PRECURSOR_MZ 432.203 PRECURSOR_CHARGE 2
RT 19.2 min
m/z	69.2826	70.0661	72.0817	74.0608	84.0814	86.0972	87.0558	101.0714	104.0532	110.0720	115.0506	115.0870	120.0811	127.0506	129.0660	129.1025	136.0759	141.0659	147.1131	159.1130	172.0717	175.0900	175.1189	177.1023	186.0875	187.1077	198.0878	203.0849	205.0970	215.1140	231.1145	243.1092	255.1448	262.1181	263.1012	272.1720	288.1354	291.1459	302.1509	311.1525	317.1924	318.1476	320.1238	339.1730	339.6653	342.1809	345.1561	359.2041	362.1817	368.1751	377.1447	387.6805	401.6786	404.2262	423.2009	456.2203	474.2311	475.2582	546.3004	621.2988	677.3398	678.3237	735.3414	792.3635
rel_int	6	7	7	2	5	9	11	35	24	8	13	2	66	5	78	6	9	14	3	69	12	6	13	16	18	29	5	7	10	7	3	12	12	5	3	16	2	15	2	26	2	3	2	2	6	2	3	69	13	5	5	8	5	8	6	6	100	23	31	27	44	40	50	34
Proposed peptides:
* AGGGFDSPR, probability 0.99
PTMs: none; Chemical formula: C36H54N12O13; Monoisotopic mass: 862.3933 Da; Backbone bonds with an ion: 8 of 8; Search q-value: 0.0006; From protein: Cold shock domain-containing protein (EHO51_06875, A0A3G8M434); Protein positions: 134-142; Measured neutral mass: 862.391 Da; Order taken from the database: none
Interpreted peaks: 70.0661 -> P immonium; 87.0558 -> internal GG-CO; 101.0714 -> a2; 115.0506 -> internal GG; 120.0811 -> F immonium; 129.0660 -> b2; 172.0717 -> internal GGG; 175.1189 -> y1; 177.1023 -> internal GF-CO; 186.0875 -> b3; 205.0970 -> internal GF; 215.1140 -> a4; 243.1092 -> b4; 255.1448 -> y2-NH3; 262.1181 -> internal GGF; 263.1012 -> internal FD; 272.1720 -> y2; 302.1509 -> y5-H2O²⁺; 311.1525 -> y5²⁺; 320.1238 -> internal GFD; 339.6653 -> y6²⁺; 342.1809 -> y3-NH3; 359.2041 -> y3; 368.1751 -> y7²⁺; 377.1447 -> internal GGFD; 387.6805 -> y8-H2O²⁺; 423.2009 -> prec-H2O²⁺; 456.2203 -> y4-H2O; 474.2311 -> y4; 621.2988 -> y5; 678.3237 -> y6; 735.3414 -> y7; 792.3635 -> y8

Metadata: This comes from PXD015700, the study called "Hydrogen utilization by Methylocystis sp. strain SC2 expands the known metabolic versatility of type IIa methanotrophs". Sample organism: Methylocystis hydrogenophila. Sample conditions: strain: SC2; material: cells. Proteins were proteolysed with trypsin. Data were collected on Q Exactive.